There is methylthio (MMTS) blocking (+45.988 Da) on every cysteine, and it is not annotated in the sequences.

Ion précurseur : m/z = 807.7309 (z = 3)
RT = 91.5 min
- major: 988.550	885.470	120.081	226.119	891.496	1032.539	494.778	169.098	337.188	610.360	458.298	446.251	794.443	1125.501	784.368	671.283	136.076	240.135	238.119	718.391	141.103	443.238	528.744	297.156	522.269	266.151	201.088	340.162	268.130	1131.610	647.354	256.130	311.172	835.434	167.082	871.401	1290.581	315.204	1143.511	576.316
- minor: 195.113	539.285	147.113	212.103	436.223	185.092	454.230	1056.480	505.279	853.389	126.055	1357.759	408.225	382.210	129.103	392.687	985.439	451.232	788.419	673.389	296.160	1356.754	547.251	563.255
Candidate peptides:
* HVSDTMLSNASFVFPDNTPLTK: 99%
PTMs: none; Formula: C107H165N27O35S; Backbone bonds with an ion: 13 of 21; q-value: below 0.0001; Neutral mass: 2420.171 Da; Residues whose order the peaks leave open: H1-M6, N17-T18, P19-T21
Explained peaks:
| m/z | ion |
|---|---|
| 147.11 | y1 |
| 458.30 | y4 |
| 673.39 | y6 |
| 788.42 | y7 |
| 885.47 | y8 |
| 443.24 | y8 2+ |
| 1032.54 | y9 |
| 1131.61 | y10 |
| 671.28 | b6 |
| 784.37 | b7 |
| 392.69 | b7 2+ |
| 871.40 | b8 |
| 985.44 | b9 |
| 1056.48 | b10 |
| 528.74 | b10 2+ |
| 1143.51 | b11 |
| 1290.58 | b12 |
| 129.10 | y1-H2O |
| 853.39 | b8-H2O |
| 1125.50 | b11-H2O |
| 563.26 | b11-H2O 2+ |
| 120.08 | immonium F |

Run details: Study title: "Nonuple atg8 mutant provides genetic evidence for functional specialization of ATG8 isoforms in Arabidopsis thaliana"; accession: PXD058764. Sample: Arabidopsis thaliana. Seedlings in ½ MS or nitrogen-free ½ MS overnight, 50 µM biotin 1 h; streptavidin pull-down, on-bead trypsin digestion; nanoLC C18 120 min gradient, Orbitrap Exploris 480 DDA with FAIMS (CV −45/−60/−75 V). The sample: strain: Col-0; material: seedlings, 7-day-old; extract: streptavidin pull-down of biotinylated proteins, on-bead trypsin digest. The peptides result from digestion with trypsin. These are HCD spectra acquired on Orbitrap Exploris 480.